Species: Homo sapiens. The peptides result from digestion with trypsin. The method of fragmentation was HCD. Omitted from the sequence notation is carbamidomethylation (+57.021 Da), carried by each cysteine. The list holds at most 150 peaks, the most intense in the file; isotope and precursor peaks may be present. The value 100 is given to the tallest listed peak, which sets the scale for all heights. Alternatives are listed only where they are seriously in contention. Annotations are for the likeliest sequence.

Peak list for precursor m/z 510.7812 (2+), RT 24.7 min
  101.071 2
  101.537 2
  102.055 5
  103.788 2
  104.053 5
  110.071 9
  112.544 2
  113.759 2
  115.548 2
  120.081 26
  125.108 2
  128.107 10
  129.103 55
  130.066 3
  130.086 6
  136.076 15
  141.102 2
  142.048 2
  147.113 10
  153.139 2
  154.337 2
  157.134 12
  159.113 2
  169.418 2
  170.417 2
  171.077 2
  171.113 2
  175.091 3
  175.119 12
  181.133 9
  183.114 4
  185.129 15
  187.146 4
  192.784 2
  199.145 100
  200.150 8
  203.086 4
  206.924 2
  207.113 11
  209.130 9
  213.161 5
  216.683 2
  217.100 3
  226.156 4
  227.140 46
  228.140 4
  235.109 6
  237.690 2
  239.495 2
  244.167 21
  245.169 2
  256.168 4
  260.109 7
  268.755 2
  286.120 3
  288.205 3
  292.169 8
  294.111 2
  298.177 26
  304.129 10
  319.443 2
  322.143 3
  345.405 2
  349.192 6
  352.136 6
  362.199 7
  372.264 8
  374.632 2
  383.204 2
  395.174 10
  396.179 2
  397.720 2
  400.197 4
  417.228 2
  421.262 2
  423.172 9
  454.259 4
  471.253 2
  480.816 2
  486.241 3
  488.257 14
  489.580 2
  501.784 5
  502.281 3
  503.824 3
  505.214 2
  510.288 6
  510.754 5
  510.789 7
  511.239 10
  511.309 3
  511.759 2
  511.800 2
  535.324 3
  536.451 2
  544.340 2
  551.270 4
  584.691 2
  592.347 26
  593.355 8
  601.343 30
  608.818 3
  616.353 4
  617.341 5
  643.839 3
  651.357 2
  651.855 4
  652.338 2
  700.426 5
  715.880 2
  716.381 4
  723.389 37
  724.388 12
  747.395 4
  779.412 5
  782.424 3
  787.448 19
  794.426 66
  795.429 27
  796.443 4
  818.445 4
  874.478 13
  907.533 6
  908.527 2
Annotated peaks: y1 at 147.113 | y2 at 244.167 | y3 at 372.264 | y4 at 535.324 | y5 at 592.347 | y6 at 723.389 | y6^2 at 362.199 | y7 at 794.426 | y7^2 at 397.720 | y8^2 at 454.259 | b2 at 227.140 | b3 at 298.177 | b5 at 486.241 | y1-18 at 129.103 | y1-17 at 130.086 | y2-18 at 226.156 | b2-18 at 209.130 | a2 at 199.145 | precursor-18^2 at 501.784 | internal LA-28 at 157.134 | internal AM-28 at 175.091 | internal LA at 185.129 | internal AM at 203.086 | internal AMG at 260.109 | internal YK at 292.169 | internal MGY at 352.136 | internal AMGY at 423.172 | imm M at 104.053 | imm Y at 136.076 | a2 M+1 at 200.150 | b2 M+1 at 228.140 | y2 M+1 at 245.169 | y5 M+1 at 593.355 | y6 M+1 at 724.388 | y7 M+1 at 795.429
Candidate peptides:
  [+42.0106]-ALAMGYKPK (prob. 0.99)
Formula: C47H77N11O12S
Calculated monoisotopic mass: 1019.5474 Da
Precursor error: +0.4 ppm
Explained intensity: 59%
From protein: Trifunctional enzyme subunit beta, mitochondrial (HADHB, P55084)
Position in protein: 326-334
Taxon: Homo sapiens
Order not shown by the fragments: none